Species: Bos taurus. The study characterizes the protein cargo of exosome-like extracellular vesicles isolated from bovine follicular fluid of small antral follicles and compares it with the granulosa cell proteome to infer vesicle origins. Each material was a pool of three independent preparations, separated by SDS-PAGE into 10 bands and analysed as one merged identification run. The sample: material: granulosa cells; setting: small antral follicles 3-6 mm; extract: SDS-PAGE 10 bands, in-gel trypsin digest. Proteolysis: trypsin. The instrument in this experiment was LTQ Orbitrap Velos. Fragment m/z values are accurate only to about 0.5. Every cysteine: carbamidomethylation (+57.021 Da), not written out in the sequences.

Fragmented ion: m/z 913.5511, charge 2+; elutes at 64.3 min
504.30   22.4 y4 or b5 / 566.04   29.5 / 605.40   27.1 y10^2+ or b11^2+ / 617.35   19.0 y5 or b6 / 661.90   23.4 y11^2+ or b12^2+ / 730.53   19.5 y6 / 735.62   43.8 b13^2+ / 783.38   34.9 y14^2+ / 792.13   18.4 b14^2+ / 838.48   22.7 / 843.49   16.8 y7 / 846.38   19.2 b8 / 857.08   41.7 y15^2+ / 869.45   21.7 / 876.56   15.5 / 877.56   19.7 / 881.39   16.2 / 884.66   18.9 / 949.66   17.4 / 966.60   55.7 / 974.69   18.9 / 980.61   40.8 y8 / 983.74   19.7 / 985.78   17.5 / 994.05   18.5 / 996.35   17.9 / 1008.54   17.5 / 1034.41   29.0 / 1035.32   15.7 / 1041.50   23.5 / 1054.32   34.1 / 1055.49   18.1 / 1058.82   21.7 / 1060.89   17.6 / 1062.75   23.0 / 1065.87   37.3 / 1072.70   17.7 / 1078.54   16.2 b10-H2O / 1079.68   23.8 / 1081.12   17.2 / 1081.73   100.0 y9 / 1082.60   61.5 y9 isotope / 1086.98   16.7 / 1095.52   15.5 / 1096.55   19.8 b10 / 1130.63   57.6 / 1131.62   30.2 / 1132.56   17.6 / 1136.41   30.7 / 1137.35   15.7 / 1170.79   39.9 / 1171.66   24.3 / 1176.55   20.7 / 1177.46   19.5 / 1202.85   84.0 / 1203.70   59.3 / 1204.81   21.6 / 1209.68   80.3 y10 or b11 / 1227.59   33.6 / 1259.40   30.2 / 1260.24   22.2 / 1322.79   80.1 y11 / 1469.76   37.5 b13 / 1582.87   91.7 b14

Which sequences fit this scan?
#1 IFGGEIKTHILLFLPK, 99%

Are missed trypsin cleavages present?
Cleavage was missed after K7, for a total of 1.

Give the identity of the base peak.
m/z 1081.73 is due to y9, that is, the last 9 residues (THILLFLPK), charge 1+.

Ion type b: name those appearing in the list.
b8, b10, b13 and b14.

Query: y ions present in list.
y6, y7, y8, y9, y11, y14 and y15.